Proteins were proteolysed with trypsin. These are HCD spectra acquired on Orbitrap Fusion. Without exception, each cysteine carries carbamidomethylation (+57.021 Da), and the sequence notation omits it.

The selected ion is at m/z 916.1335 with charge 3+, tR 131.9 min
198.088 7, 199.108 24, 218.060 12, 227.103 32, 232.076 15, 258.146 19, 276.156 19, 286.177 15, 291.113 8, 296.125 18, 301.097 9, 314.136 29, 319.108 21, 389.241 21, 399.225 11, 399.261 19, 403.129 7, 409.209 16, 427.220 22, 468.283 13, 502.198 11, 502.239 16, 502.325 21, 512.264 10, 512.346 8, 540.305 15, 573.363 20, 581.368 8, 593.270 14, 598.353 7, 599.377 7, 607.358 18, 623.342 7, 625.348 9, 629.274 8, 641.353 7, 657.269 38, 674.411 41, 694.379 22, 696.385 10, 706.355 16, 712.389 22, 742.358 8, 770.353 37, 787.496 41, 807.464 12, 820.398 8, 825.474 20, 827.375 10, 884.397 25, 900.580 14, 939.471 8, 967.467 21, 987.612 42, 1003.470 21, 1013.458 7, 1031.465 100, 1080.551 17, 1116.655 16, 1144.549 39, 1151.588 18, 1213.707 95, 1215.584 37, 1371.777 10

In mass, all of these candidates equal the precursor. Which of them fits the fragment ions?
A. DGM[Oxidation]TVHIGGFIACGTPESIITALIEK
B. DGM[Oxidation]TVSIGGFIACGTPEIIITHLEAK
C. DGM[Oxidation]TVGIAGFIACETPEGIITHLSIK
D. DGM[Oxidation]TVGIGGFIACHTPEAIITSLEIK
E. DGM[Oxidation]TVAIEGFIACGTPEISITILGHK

Candidate A, DGM[Oxidation]TVHIGGFIACGTPESIITALIEK.

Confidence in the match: very strong
Peak annotations:
  199.108 internal TP
  218.060 internal CG
  227.103 internal PE
  232.076 internal AC
  258.146 y2-H2O
  276.156 y2
  286.177 internal ITA
  296.125 internal PES-H2O
  301.097 internal CGT-H2O
  314.136 internal PES
  319.108 internal CGT
  389.241 y3
  399.261 internal IITA
  403.129 b4-H2O
  427.220 internal PESI
  502.198 b5-H2O
  502.325 y4
  540.305 internal PESII
  573.363 y5
  593.270 b6-CH4SO
  598.353 y11-H2O 2+
  607.358 y11 2+
  629.274 a6
  641.353 internal PESIIT
  657.269 b6
  674.411 y6
  706.355 b7-CH4SO
  742.358 a7
  770.353 b7
  787.496 y7
  820.398 b9-CH4SO
  827.375 b8
  884.397 b9
  900.580 y8
  967.467 b10-CH4SO
  987.612 y9
  1003.470 a10
  1013.458 b10-H2O
  1031.465 b10
  1080.551 b11-CH4SO
  1116.655 y10
  1144.549 b11
  1151.588 b12-CH4SO
  1213.707 y11
  1215.584 b12
  1371.777 y13